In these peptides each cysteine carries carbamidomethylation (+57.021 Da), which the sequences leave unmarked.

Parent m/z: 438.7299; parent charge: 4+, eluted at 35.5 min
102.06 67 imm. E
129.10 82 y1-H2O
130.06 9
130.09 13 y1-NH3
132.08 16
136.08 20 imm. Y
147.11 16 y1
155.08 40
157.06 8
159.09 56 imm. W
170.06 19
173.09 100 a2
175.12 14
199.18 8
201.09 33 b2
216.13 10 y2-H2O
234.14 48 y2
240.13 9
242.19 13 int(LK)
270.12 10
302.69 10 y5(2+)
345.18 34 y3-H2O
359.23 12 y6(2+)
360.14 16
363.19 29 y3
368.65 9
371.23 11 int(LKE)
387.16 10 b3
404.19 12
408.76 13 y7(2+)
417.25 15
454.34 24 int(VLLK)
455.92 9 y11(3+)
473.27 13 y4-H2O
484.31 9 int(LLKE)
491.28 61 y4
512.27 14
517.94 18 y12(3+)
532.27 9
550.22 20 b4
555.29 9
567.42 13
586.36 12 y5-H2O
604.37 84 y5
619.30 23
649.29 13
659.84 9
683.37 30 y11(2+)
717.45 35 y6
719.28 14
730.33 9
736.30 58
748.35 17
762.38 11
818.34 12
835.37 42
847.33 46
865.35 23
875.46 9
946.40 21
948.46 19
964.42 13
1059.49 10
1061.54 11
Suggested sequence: AEWYRDDVLLKESK, probability 99%
Modified residues: none
Chemical formula: C79H122N20O25
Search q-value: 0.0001
Organism: Homo sapiens
Neutral mass: 1750.890 Da
Order taken from the database: A1-E2, R5-D7

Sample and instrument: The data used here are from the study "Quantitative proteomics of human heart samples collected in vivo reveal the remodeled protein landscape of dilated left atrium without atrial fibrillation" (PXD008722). The origin of the sample is Homo sapiens. Sample conditions: material: right atrium biopsy; clinical group: mitral valve regurgitation; fraction: 10. enzyme=trypsin. How were the spectra acquired? On Q Exactive, using HCD.